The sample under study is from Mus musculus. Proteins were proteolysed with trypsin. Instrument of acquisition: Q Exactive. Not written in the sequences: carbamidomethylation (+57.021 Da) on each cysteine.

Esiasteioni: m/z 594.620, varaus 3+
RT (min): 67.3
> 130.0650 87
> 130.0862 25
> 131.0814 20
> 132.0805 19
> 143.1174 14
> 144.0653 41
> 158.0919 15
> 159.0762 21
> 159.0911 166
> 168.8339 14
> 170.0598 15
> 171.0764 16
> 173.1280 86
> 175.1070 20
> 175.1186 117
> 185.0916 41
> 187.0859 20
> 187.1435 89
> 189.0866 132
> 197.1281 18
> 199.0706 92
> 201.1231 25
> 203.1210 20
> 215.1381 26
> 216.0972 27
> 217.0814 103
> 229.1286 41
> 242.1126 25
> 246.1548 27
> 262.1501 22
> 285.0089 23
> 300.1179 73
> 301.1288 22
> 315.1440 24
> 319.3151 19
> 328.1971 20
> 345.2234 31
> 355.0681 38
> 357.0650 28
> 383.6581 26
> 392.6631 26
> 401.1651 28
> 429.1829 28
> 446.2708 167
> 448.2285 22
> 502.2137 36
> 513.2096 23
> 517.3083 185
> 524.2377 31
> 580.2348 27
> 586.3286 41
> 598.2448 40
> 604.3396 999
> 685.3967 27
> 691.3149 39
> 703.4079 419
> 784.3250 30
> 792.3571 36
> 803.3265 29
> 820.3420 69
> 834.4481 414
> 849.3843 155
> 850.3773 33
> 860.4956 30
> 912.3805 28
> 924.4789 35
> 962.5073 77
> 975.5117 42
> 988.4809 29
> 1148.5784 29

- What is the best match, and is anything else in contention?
  DTTTTNWQMVSATVAR
Chance of being right: 0.99

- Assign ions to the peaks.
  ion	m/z
SA-CO internal	131.0814
y1-NH3	158.0919
SA internal	159.0762
W immonium	159.0911
TV-CO internal	173.1280
y1	175.1186
a2	189.0866
b2-H2O	199.0706
TV internal	201.1231
TN internal	216.0972
b2	217.0814
y2-NH3	229.1286
y2	246.1548
b3-H2O	300.1179
NW internal	301.1288
WQ internal	315.1440
y3-NH3	328.1971
y3	345.2234
b4-H2O	401.1651
y4	446.2708
b5-H2O	502.2137
y5	517.3083
y6-H2O	586.3286
y6	604.3396
y7-H2O	685.3967
y7	703.4079
b7	820.3420
y8	834.4481
y9	962.5073
y10	1148.5784

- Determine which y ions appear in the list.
  y1, y2, y3, y4, y5, y6, y7, y8, y9 and y10.

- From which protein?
  Titin (Ttn, A2ASS6), residues 26235 to 26250.

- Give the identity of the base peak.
  m/z 604.3396 is y6: the last 6 residues (SATVAR), charge 1+.

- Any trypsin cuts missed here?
  It has none.